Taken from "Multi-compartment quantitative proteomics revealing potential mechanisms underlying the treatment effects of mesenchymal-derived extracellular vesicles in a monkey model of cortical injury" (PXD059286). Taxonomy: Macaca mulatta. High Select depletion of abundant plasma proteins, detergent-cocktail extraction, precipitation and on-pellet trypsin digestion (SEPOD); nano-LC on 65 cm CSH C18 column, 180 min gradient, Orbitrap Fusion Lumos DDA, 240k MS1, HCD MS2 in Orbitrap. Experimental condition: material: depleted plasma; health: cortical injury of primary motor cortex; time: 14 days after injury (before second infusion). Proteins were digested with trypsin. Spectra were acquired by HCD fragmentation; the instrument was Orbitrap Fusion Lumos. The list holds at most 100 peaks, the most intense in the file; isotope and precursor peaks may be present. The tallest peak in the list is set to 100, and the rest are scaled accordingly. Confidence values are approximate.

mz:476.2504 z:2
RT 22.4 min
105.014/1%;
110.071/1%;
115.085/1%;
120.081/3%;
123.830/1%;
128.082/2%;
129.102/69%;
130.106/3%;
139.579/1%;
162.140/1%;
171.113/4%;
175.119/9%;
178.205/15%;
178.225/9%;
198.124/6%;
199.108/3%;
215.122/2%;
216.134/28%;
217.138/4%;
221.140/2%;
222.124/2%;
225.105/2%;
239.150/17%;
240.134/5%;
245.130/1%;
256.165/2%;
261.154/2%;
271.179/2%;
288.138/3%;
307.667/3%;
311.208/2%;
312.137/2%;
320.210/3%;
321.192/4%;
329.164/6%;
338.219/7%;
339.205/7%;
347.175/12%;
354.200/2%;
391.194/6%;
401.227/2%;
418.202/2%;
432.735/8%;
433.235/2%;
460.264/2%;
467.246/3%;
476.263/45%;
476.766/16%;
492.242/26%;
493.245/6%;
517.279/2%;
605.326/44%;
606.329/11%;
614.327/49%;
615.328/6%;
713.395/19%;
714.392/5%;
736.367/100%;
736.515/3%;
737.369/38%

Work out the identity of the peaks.
175.119 (y1) | 198.124 (b2-H2O) | 199.108 (b2-NH3) | 216.134 (b2) | 217.138 (ML-CO internal) | 245.130 (ML internal) | 329.164 (b3-H2O) | 347.175 (b3) | 391.194 (y3) | 432.735 (y7²⁺) | 433.235 (y7²⁺ iso1) | 460.264 (b4) | 467.246 (parent-H2O²⁺) | 492.242 (y4) | 493.245 (y4 iso1) | 605.326 (y5) | 606.329 (y5 iso1) | 736.367 (y6) | 737.369 (y6 iso1)

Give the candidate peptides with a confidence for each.
SKMLTSER
Confidence in the match: 99%

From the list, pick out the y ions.
y1, y3, y4, y5, y6 and y7.

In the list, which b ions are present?
b2, b3 and b4.

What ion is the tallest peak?
For m/z 736.367, the assignment is y6: the last 6 residues (MLTSER), charge 1+.